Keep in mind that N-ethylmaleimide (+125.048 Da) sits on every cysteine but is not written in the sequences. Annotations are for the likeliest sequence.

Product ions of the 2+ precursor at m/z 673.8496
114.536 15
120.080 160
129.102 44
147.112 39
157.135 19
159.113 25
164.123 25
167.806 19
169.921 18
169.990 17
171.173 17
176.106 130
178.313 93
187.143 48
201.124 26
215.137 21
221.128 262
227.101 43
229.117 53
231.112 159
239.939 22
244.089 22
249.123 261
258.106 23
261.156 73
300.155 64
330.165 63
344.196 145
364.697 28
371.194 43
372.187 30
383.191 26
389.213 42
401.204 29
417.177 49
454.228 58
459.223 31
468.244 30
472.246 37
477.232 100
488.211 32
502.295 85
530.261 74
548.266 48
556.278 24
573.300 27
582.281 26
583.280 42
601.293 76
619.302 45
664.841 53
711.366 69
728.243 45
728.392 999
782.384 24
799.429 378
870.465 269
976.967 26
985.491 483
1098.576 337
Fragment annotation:
ion	m/z
y1 +K	147.11
y2 +N	261.16
y3 +Q	389.21
y4 +L	502.30
y6 +PE	728.39
y6^2+	364.70
y7 +A	799.43
y8 +A	870.47
y9 +D	985.49
y10 +L	1098.58
b2 +FT	249.12
b4 +LD	477.23
b5 +A	548.27
b6 +A	619.30
y1-H2O	129.10
y3-NH3	372.19
y6-NH3	711.37
b2-H2O	231.11
b3-H2O	344.20
b4-H2O	459.22
b5-H2O	530.26
b6-H2O	601.29
a2	221.13
precursor-H2O^2+	664.84
TL-CO internal	187.14
LD-CO internal	201.12
TL internal	215.14
PE internal	227.10
LD internal	229.12
DAA internal	258.11
LDA internal	300.16
TLD internal	330.17
ELQ internal	371.19
TLDA internal	401.20
PELQ internal	468.24
F immonium	120.08
Putative IDs:
#1 FTLDAAPELQNK | 99%
Elemental formula: C60H95N15O20
Precursor error: -2.3 ppm
Explained intensity: 85%
Bonds covered: 9 of 11
Specificity: one end was not made by the enzyme
Stretches of unproven order: F1-T2, P7-E8

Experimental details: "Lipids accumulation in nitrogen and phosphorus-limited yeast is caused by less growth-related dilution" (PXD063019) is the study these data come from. The study covers Yarrowia lipolytica and Rhodotorula toruloides. Sample conditions: strain: IFO0880; material: cells; method: label-free data-dependent acquisition, Orbitrap Fusion Lumos. Proteins were cut into peptides with trypsin. The spectra were recorded with HCD fragmentation.